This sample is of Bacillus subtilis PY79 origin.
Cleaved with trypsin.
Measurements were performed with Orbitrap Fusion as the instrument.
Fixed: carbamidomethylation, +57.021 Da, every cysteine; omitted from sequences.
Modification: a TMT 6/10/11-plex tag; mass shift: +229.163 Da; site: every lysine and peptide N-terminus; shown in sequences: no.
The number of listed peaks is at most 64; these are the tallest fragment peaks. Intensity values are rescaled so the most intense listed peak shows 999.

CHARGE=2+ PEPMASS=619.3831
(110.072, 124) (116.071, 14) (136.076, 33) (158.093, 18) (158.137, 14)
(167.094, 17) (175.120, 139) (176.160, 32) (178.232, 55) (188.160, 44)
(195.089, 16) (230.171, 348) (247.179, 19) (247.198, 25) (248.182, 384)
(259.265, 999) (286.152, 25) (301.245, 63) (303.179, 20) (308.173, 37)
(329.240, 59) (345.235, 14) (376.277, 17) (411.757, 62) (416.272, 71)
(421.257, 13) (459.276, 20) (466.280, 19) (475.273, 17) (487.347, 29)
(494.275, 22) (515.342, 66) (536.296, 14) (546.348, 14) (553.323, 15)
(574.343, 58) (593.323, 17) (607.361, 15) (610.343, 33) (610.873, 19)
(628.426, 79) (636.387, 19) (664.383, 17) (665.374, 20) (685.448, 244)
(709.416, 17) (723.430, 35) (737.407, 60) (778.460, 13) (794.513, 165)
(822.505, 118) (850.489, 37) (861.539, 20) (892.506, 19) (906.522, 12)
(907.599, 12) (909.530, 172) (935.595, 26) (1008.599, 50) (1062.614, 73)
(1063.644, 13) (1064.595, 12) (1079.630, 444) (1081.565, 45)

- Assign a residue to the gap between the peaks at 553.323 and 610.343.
  The gap is 57.020, which matches glycine (G), residue mass 57.021.

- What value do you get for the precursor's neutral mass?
  The neutral mass is 1236.752 Da, from (m/z − 1.00728) × 2.

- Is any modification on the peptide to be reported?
  No.

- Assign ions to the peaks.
  175.12 (y_1 +R); 303.18 (y_2 +Q); 553.32 (y_4 +HI); 610.34 (y_5 +G); 723.43 (y_6 +L); 909.53 (y_8 +SV); 329.24 (b_1 +V); 416.27 (b_2 +S); 515.34 (b_3 +V); 628.43 (b_4 +L); 685.45 (b_5 +G); 822.51 (b_6 +H); 411.76 (b_6²⁺); 935.60 (b_7 +I); 1063.64 (b_8 +Q); 158.09 (y_1-NH3); 286.15 (y_2-NH3); 536.30 (y_4-NH3); 593.32 (y_5-NH3); 892.51 (y_8-NH3); 301.25 (a_1); 487.35 (a_3); 794.51 (a_6); 907.60 (a_7); 610.87 (parent-NH3²⁺); 308.17 (internal LGH); 421.26 (internal LGHI); 110.07 (imm. H); 230.17 (tag ion)

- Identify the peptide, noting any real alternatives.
  VSVLGHIQR, probability 0.99

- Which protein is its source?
  ATP-dependent 6-phosphofructokinase (pfkA, O34529), residues 244 to 252.

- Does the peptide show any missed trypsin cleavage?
  No missed sites.